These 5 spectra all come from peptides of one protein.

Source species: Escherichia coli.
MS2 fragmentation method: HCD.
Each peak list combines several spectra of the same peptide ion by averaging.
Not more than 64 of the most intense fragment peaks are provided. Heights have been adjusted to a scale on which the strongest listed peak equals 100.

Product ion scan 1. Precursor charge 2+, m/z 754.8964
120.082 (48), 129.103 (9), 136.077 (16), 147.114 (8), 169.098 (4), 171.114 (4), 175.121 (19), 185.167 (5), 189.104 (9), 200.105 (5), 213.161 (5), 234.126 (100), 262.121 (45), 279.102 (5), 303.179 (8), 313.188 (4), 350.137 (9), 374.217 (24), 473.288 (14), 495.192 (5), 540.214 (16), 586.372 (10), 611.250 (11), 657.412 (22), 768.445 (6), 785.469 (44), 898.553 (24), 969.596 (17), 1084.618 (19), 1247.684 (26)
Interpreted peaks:
- imm. F, 120.082
- imm. Y, 136.077
- int. VA, 171.114
- y1, 175.121
- int. LV-CO, 185.167
- int. QA, 200.105
- int. LV, 213.161
- a2, 234.126
- b2, 262.121
- int. YD, 279.102
- y2, 303.179
- int. AIQ, 313.188
- int. YDA, 350.137
- y3, 374.217
- y4, 473.288
- b4, 540.214
- y5, 586.372
- b5, 611.250
- y6, 657.412
- y7-NH3, 768.445
- y7, 785.469
- y8, 898.553
- y9, 969.596
- y10, 1084.618
- y11, 1247.684
Peptide candidates:
1. [Carbamidomethyl]-GFYDAIQALVAQR (near certain)

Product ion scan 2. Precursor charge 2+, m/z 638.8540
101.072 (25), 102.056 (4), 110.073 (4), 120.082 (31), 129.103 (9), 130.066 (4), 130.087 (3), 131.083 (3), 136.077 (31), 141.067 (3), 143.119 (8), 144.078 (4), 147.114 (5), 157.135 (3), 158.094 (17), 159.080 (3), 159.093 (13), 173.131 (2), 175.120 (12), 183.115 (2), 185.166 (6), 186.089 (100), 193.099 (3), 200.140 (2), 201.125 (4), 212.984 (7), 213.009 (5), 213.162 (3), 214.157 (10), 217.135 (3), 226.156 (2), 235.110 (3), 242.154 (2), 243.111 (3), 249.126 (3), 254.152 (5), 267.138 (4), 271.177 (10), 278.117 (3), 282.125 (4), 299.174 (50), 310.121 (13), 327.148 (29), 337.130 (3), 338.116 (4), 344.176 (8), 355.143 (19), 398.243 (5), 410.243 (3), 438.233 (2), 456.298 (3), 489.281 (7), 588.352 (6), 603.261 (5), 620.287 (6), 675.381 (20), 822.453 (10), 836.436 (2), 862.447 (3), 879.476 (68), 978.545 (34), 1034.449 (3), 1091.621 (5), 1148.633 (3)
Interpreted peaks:
- a1, 101.072
- imm. F, 120.082
- a2, 158.094
- y1, 175.120
- int. LV-CO, 185.166
- b2, 186.089
- int. LV, 213.162
- int. FS, 235.110
- a3, 271.177
- b3, 299.174
- b4, 398.243
- y4, 489.281
- y5, 588.352
- y6, 675.381
- y7, 822.453
- y8-NH3, 862.447
- y8, 879.476
- y9, 978.545
- y10, 1091.621
Peptide candidates:
1. [Carbamidomethyl]-AGLVGFSVSNLR (near certain)

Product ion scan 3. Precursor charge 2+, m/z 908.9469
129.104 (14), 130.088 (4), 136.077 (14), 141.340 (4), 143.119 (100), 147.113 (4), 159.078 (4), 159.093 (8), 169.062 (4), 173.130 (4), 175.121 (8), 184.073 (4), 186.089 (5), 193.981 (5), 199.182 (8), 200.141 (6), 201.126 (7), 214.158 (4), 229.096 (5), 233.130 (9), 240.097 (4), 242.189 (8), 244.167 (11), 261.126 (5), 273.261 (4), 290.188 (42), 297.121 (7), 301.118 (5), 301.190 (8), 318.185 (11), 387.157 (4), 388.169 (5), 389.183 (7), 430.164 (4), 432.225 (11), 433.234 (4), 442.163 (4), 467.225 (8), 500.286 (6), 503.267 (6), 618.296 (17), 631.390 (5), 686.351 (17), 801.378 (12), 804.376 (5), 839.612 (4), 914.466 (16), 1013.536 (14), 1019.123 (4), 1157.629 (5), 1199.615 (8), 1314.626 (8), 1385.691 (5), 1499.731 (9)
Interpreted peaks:
- y1-H2O, 129.104
- y1-NH3, 130.088
- a1, 143.119
- y1, 147.113
- imm. W, 159.093
- int. NA, 186.089
- y2, 244.167
- a2, 290.188
- int. NAD, 301.118
- b2, 318.185
- int. DGEQ, 430.164
- b3, 432.225
- b3 isotope, 433.234
- y4, 500.286
- b4, 503.267
- b5, 618.296
- y6, 686.351
- y7, 801.378
- b6, 804.376
- y8, 914.466
- y9, 1013.536
- y10, 1199.615
- y11, 1314.626
- y12, 1385.691
- y13, 1499.731
Peptide candidates:
1. [Carbamidomethyl]-IFNADWVIDGEQQPK (near certain)

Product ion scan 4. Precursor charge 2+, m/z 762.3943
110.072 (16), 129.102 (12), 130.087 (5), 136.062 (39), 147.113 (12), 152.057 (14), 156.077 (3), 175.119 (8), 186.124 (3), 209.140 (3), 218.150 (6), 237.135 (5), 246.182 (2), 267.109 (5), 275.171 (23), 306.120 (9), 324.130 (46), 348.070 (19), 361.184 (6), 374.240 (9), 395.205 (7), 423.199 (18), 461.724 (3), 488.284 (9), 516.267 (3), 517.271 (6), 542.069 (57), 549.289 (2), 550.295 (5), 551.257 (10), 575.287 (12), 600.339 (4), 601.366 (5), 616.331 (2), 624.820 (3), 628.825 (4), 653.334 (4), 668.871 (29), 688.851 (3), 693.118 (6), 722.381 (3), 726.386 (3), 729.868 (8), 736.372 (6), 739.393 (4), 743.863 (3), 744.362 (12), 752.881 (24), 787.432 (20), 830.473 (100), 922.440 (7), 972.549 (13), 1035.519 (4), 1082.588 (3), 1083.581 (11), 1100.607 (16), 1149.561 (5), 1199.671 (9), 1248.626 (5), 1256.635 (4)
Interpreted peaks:
- imm. H, 110.072
- y1-H2O, 129.102
- y1-NH3, 130.087
- y1, 147.113
- y2, 218.150
- y3, 275.171
- b3-H2O, 306.120
- b3, 324.130
- y4, 374.240
- a4, 395.205
- b4, 423.199
- y5, 488.284
- b5, 551.257
- y6, 601.366
- y8, 787.432
- y10-H2O, 1083.581
Peptide candidates:
1. ADHVQK[Carboxymethyl]GEINVGAK (near certain)

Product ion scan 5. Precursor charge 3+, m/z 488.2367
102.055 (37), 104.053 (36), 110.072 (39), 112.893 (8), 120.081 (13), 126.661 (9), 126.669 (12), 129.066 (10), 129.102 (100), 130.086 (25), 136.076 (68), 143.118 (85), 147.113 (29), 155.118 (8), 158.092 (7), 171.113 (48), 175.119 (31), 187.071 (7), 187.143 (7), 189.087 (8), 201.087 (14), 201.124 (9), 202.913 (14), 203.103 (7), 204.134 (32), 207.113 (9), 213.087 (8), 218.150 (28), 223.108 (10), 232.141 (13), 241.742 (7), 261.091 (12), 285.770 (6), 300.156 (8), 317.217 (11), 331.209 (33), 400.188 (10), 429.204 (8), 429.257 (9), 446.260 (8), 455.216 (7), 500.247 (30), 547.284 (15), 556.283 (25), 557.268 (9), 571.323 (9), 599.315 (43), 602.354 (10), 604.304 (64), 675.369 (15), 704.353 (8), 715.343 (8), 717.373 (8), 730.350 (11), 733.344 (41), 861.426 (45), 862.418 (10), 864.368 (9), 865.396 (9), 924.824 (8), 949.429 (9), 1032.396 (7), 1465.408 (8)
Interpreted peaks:
- imm. E, 102.055
- imm. M, 104.053
- y1-NH3, 158.092
- y1, 175.119
- y2, 232.141
- b6²⁺, 300.156
- y3, 331.209
- b4, 429.204
- b5, 500.247
- y5, 547.284
- a6, 571.323
- b6, 599.315
- y6, 604.304
- y7-H2O, 715.343
- b7, 730.350
- y7, 733.344
Peptide candidates:
1. KDNAAVMEGSEVGR (near certain)

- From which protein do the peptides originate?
  Phosphoribosylformylglycinamidine synthase (purL, P15254).

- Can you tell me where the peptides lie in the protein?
  IFNADWVIDGEQQPK (221-235), KDNAAVMEGSEVGR (257-270), AGLVGFSVSNLR (330-341), ADHVQKGEINVGAK (422-435), GFYDAIQALVAQR (865-877).

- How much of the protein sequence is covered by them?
  covered=68; length=1295 residues; coverage=5%